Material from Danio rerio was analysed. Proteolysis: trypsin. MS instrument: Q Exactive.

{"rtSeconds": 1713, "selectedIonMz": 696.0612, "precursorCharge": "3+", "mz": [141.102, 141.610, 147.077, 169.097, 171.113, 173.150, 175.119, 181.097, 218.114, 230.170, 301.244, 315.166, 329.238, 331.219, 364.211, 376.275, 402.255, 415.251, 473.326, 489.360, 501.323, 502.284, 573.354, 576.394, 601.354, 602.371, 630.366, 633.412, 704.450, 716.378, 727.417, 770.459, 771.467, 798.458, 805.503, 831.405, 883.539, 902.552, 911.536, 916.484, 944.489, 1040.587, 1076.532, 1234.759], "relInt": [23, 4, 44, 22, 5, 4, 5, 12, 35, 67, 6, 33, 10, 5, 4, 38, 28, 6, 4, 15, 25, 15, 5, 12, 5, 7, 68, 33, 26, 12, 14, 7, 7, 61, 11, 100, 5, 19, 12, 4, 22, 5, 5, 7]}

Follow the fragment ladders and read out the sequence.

The uncharged mass of the precursor at m/z 696.0612 (3+) is 2085.162 Da.

With water plus a proton (19.018) as the starting point, the y ladder from the C-terminus reads:
y1 376.275: +357.257 = K(+229.16)
y2 489.360: +113.085 = L/I
y3 576.394: +87.034 = S
y4 633.412: +57.018 = G
y5 704.450: +71.038 = A
y6 805.503: +101.053 = T
y7 902.552: +97.049 = P
Spacing between the final y ion and MH+: 1183.62 = a gap, left open

b series from the N-terminal end, starting value H+ (1.007):
b1 331.219: +330.212 = T with the terminal +229.16
b2 402.255: +71.036 = A
b3 501.323: +99.068 = V
b4 630.366: +129.043 = E
b5 727.417: +97.051 = P
b6 798.458: +71.041 = A
b7 911.536: +113.078 = L/I
b8 1040.587: +129.051 = E

Joining the ladders at b 1040.587 and y 902.552: 144.04 = a gap (could be G + S, in either order)

Together the steps give [+229.1629]-TAVEPALE(144.04 Da)PTAGSLK[+229.1629], with each open stretch written as its mass. L is written for L/I.

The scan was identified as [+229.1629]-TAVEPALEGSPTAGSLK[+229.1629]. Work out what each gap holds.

144.04: GS, 144.053 by calculation
Total: 2085.172 Da calculated, 2085.162 Da from the precursor.

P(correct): 99%
Peak identities: 141.102 int. PA-CO | 169.097 int. PA | 171.113 int. AV | 230.170 whole tag | 331.219 b1 | 376.275 y1 | 402.255 b2 | 473.326 a3 | 489.360 y2 | 501.323 b3 | 576.394 y3 | 602.371 a4 | 630.366 b4 | 633.412 y4 | 704.450 y5 | 727.417 b5 | 770.459 a6 | 771.467 a6 M+1 | 798.458 b6 | 805.503 y6 | 902.552 y7 | 911.536 b7 | 1040.587 b8